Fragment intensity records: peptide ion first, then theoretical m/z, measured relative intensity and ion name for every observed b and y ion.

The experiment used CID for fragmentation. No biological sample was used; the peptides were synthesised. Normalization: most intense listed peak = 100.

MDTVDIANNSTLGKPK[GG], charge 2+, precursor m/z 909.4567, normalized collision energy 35
358.2085, 100 "y2"; 1143.6117, 59 "y10"; 543.3250, 42 "y4"; 1460.7050, 39 "b14"; 1072.5746, 32 "y9"
844.4887, 23 "y7"; 786.4230, 20 "y14++"; 958.5316, 20 "y8"; 1371.7227, 16 "y12"; 656.4090, 15 "y5"
1256.6957, 15 "y11"; 486.3035, 14 "y3"; 757.4567, 14 "y6"; 562.2177, 12 "b5"; 1275.5885, 11 "b12"
675.3018, 9 "b6"; 746.3389, 8 "b7"; 735.8992, 7 "y13++"; 843.9365, 6 "y15++"; 974.4247, 6 "b9"
1332.6100, 6 "b13"; 860.3818, 5 "b8"; 348.1224, 4 "b3"; 628.8515, 4 "y11++"; 686.3650, 4 "y12++"
1061.4568, 4 "b10"; 1162.5045, 4 "b11"; 261.1557, 3 "y1"; 447.1908, 2 "b4"; 779.3825, 2 "b15++"
730.8561, 1 "b14++"; 1557.7577, 1 "b15"

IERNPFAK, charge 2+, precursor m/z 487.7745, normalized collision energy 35
828.4363, 100 "b7"; 757.3992, 70 "b6"; 243.1339, 64 "b2"; 732.4152, 55 "y6"; 365.2183, 49 "y3"
366.7112, 40 "y6++"; 431.2325, 30 "y7++"; 610.3307, 26 "b5"; 462.2711, 25 "y4"; 513.2780, 25 "b4"
218.1499, 23 "y2"; 399.2350, 17 "b3"; 147.1128, 15 "y1"; 414.7218, 11 "b7++"; 288.6606, 9 "y5++"
379.2032, 8 "b6++"; 576.3140, 8 "y5"; 257.1426, 6 "b4++"; 305.6690, 6 "b5++"; 861.4577, 6 "y7"

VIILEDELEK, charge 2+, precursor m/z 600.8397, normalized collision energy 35
988.5197, 100 "y8"; 875.4357, 54 "y7"; 762.3516, 44 "y6"; 494.7635, 27 "y8++"; 213.1598, 23 "b2"
326.2438, 18 "b3"; 633.3090, 16 "y5"; 439.3279, 10 "b4"; 568.3705, 8 "b5"; 1054.5667, 6 "b9"
518.2820, 3 "y4"; 925.5240, 3 "b8"; 276.1554, 2 "y2"; 389.2395, 2 "y3"; 551.3055, 2 "y9++"
683.3974, 2 "b6"; 812.4400, 2 "b7"; 1101.6038, 2 "y9"

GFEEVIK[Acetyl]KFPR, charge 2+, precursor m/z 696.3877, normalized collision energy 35
830.5247, 100 "y6"; 419.2401, 95 "y3"; 717.4406, 76 "y5"; 547.3351, 55 "y4"; 929.5931, 45 "y7"
1120.6038, 42 "b9"; 594.3428, 34 "y9++"; 845.4404, 32 "b7"; 529.8215, 31 "y8++"; 272.1717, 29 "y2"
1058.6357, 24 "y8"; 675.3348, 22 "b6"; 562.2507, 18 "b5"; 667.8770, 17 "y10++"; 463.1823, 16 "b4"
973.5353, 15 "b8"; 465.3002, 12 "y7++"; 1187.6783, 8 "y9"; 334.1397, 6 "b3"; 415.7660, 6 "y6++"
1217.6565, 4 "b10"; 205.0972, 3 "b2"; 359.2239, 3 "y5++"; 609.3319, 2 "b10++"; 487.2713, 1 "b8++"
560.8055, 1 "b9++"

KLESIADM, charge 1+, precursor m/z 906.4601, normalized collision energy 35
757.4091, 100 "b7"; 571.3450, 41 "b5"; 642.3821, 33 "b6"; 371.2289, 8 "b3"; 536.2385, 8 "y5"
778.3651, 6 "y7"; 458.2609, 4 "b4"; 665.2811, 4 "y6"; 336.1224, 3 "y3"

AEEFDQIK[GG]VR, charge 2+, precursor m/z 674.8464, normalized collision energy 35
516.3253, 100 "y3"; 872.4948, 52 "y6"; 629.4093, 42 "y4"; 757.4679, 38 "y5"; 1019.5632, 34 "y7"
833.3676, 28 "b7"; 574.8066, 26 "y8++"; 274.1874, 22 "y2"; 1174.5739, 17 "b9"; 330.1296, 13 "b3"
1075.5055, 13 "b8"; 592.2249, 12 "b5"; 720.2835, 10 "b6"; 1148.6058, 10 "y8"; 201.0870, 7 "b2"
477.1980, 6 "b4"; 510.2853, 6 "y7++"; 639.3279, 6 "y9++"; 379.2376, 1 "y5++"; 436.7511, 1 "y6++"
587.7906, 1 "b9++"

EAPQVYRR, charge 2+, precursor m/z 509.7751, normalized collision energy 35
445.2538, 100 "y7++"; 409.7352, 71 "y6++"; 844.4312, 12 "b7"; 175.1190, 10 "y1"; 494.2834, 5 "y3"
297.1795, 4 "y4++"; 593.3518, 3 "y4"; 201.0870, 2 "b2"; 331.2201, 2 "y2"; 361.2088, 2 "y5++"
721.4104, 2 "y5"; 818.4631, 2 "y6"; 422.7192, 1 "b7++"; 426.1983, 1 "b4"